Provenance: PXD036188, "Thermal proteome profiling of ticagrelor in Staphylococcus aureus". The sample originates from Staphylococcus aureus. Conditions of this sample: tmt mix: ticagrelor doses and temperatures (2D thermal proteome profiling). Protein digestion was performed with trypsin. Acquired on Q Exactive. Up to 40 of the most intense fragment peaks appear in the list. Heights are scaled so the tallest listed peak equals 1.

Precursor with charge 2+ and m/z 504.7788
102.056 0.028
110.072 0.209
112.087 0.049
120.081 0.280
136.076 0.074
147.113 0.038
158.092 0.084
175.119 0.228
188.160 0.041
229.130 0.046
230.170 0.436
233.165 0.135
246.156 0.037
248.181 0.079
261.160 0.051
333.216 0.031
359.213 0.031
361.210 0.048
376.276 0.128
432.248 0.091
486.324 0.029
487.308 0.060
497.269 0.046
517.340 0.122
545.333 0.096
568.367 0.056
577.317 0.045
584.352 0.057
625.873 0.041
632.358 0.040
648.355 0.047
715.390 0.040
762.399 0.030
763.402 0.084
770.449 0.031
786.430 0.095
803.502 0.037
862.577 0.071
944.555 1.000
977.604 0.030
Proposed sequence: [TMT6plex]-MAIAM[Oxidation]AR
P(correct): 0.99
Modifications: a TMT 6/10/11-plex tag on the N-terminus and oxidation on M5
Theoretical neutral mass: 1007.5459 Da
Error: -2.8 ppm
Share of listed intensity explained: 36%
Cleavages seen: 5 of 6
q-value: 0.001
Taxon: Staphylococcus aureus
Stretches of unproven order: A4-M5
Ions assigned: 175.119 -> y1+ | 246.156 -> y2+ | 577.317 -> y5+ | 648.355 -> y6+ | 361.210 -> b1+ | 432.248 -> b2+ | 545.333 -> b3+ | 763.402 -> b5+ | 158.092 -> y1-NH3+ | 229.130 -> y2-NH3+ | 584.352 -> y6-CH4SO+ | 770.449 -> b6-CH4SO+ | 333.216 -> a1+ | 517.340 -> a3+ | 112.087 -> imm. R-NH3 | 230.170 -> cleaved tag